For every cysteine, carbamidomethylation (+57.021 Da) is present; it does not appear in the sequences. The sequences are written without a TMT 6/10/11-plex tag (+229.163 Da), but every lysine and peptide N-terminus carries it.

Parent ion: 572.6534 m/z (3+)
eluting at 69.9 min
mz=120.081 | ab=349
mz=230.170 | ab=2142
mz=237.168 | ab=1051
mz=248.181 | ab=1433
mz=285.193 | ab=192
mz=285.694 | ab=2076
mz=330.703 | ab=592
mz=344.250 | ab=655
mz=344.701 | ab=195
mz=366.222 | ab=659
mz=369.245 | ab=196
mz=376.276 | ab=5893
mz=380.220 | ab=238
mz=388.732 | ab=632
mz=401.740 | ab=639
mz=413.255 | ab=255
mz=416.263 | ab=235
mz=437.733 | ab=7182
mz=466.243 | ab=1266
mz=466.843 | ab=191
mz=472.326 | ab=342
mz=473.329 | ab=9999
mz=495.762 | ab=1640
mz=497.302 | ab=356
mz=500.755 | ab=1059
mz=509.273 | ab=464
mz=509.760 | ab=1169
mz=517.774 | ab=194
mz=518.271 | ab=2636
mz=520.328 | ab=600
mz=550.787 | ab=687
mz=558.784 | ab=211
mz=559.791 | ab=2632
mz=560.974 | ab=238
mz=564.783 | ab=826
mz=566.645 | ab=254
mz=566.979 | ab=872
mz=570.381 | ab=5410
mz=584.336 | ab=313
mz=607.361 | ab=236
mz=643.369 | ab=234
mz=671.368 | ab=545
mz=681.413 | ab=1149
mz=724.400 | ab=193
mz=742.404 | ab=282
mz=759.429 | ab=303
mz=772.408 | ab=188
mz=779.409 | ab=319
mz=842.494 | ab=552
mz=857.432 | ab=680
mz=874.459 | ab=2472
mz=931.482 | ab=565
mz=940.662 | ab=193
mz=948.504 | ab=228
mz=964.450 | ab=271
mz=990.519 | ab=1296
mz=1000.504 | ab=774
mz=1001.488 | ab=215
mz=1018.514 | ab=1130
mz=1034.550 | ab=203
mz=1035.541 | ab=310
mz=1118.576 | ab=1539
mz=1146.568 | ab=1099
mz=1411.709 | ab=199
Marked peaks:
ion	m/z
y1	376.276
y2	473.329
y2(2+)	237.168
y3	570.381
y3(2+)	285.694
y6	842.494
b4(2+)	344.701
b5	759.429
b5(2+)	380.220
b6	874.459
b6(2+)	437.733
b7	931.482
b7(2+)	466.243
b8	1018.514
b8(2+)	509.760
b9	1146.568
y4-NH3	681.413
b2-NH3	497.302
b3-NH3	584.336
b4-NH3	671.368
b5-NH3	742.404
b6-NH3	857.432
b8-H2O	1000.504
b8-NH3	1001.488
b8-H2O(2+)	500.755
b9-H2O(2+)	564.783
a8	990.519
a9	1118.576
precursor-H2O(3+)	566.645
precursor-NH3(3+)	566.979
tag ion	230.170
Interpretation: RQSSADGSQPPK
Probability: 99%
PTMs: only the fixed ones; Monoisotopic mass: 1714.9368 Da; Intensity explained: 74%; Neutral mass: 1714.938 Da; Stretches of unproven order: R1-S4

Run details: Sample origin: Homo sapiens. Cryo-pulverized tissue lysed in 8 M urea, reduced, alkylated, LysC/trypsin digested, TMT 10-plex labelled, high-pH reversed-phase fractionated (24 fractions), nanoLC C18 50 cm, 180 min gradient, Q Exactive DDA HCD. Sample conditions: material: lung tissue; clinical group: never-smoker lung adenocarcinoma without EGFR or ALK alteration; extract: tryptic peptides, high-pH reversed-phase fraction, global proteome; fraction: 9. The digesting enzyme was trypsin. Instrument = Q Exactive; fragmentation = HCD.